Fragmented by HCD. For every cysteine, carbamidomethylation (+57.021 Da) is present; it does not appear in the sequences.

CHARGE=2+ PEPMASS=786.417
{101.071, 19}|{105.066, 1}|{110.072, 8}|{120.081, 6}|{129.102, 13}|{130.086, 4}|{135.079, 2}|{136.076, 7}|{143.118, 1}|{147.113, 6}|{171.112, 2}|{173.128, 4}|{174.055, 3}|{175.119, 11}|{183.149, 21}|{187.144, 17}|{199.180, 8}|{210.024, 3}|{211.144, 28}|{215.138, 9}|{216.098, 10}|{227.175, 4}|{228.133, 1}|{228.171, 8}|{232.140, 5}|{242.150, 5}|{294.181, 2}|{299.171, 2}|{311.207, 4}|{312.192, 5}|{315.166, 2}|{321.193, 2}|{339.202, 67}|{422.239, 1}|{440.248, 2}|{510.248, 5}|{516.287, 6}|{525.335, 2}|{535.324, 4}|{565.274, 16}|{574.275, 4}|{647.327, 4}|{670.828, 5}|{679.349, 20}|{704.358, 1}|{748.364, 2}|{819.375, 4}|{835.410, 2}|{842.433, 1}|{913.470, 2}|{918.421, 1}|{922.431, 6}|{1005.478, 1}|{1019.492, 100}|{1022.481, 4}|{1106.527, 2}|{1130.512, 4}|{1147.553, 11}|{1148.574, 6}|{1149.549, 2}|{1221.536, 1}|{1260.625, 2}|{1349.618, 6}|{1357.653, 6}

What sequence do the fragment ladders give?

The precursor has m/z 786.417 and charge 2+, which gives a neutral mass of 1570.819 Da.

From the C-terminus, the y series, with water plus one proton (19.018) as its origin:
y1 175.119: +156.101 = R
y2 232.140: +57.021 = G
y ion 516.287: +284.147 = a gap that fits F + H, or Q + R (order open)
y ion 647.327: +131.040 = M
y ion 748.364: +101.037 = T
y ion 835.410: +87.046 = S
y ion 922.431: +87.021 = S
y ion 1019.492: +97.061 = P
y ion 1147.553: +128.061 = Q
y ion 1260.625: +113.072 = L/I
Last y -> MH+ (whole peptide): 311.20 = a gap of unknown composition

The b-ion series, read from the N-terminus, with a start of 1.007 (one proton):
b2 215.138: +214.131 = a gap that fits L/I + T (order open)
b3 312.192: +97.054 = P

The steps fix <214.131>PLQPSSTM<284.147>GR, where a mass stands for residues that they leave open. Mass does not tell L from I, so L stands for either.

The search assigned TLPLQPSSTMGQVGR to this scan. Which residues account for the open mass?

TL accounts for the 214.131 gap (calc. 214.132).
GQV accounts for the 284.147 gap (calc. 284.148).
Its calculated mass is 1570.814 Da, and the precursor gives 1570.819.

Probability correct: 0.99
Ions assigned: y1 175.119 | y2 232.140 | y5 516.287 | y6 647.327 | y7 748.364 | y8 835.410 | y9 922.431 | y10 1019.492 | y10++ 510.248 | y11 1147.553 | y11++ 574.275 | y12 1260.625 | y13++ 679.349 | b2 215.138 | b3 312.192 | y11-NH3 1130.512 | y11-H2O++ 565.274 | y13-NH3++ 670.828 | b3-H2O 294.181 | b5-H2O 535.324 | a2 187.144 | int(LP-CO) 183.149 | int(LP) 211.144 | int(QV) 228.133 | int(LQ) 242.150 | int(PLQ) 339.202 | imm Q 101.071